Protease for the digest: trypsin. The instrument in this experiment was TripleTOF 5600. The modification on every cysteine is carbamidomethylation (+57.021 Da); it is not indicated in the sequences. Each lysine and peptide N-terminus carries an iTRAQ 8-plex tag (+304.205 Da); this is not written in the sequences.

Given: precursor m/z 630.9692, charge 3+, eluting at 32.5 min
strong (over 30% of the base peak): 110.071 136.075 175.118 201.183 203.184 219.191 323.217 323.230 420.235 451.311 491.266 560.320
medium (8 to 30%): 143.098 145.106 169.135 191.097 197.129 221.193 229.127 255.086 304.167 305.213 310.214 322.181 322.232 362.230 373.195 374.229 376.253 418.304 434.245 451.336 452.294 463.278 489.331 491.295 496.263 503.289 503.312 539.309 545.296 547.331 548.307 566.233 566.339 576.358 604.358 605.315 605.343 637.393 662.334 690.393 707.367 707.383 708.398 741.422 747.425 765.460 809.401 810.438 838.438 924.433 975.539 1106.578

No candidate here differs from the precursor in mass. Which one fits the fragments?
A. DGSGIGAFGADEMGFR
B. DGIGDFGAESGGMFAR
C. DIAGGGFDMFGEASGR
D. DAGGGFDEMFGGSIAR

DAGGGFDEMFGGSIAR, candidate D. For the b and y ions, the match counts are 2 for A, 2 for B, 3 for C and 10 for D.

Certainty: 0.99
Labelled peaks: y_1+ (175.118), y_5+ (503.289), y_6+ (560.320), y_7+ (707.383), b_1+ (420.235), b_2+ (491.266), b_3+ (548.307), b_4+ (605.315), b_5+ (662.334), b_6+ (809.401), b_7+ (924.433), y_2-NH3+ (229.127), a_2+ (463.278), tag ion (305.213)